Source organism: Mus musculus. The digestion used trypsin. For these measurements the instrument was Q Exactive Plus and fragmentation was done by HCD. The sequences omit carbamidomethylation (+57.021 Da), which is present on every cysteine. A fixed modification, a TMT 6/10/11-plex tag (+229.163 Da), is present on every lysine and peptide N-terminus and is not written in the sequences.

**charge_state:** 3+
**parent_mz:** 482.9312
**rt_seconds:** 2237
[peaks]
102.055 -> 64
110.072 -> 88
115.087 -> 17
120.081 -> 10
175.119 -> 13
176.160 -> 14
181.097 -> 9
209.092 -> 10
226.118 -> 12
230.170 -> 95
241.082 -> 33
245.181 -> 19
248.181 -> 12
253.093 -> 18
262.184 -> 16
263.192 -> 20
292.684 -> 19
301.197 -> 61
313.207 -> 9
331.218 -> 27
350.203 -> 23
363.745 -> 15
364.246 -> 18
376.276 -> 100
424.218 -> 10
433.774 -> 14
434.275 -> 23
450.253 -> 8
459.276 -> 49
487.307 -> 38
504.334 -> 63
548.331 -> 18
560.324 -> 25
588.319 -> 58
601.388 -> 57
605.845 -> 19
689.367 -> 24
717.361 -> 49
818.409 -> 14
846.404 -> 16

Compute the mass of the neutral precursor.
Subtract 1.00728 from the m/z and multiply the result by 3: 1445.772 Da.

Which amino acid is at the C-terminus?
The residue is lysine (K).

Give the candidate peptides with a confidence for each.
- TQEEEPQK [99%]

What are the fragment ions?
376.276 is y1; 230.170 is intact tag; 102.055 is imm. E; 504.334 is y2; 301.197 is y3++; 588.319 is b3; 601.388 is y3; 459.276 is b2; 717.361 is b4; 487.307 is y2-NH3; 331.218 is b1; 560.324 is a3; 689.367 is a4; 292.684 is y3-NH3++; 846.404 is b5; 818.409 is a5; 226.118 is int. PQ

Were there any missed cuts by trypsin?
Missed sites: 0.

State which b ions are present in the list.
b1, b2, b3, b4 and b5.

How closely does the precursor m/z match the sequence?
The expected m/z is 482.9329, making the error -3.4 ppm.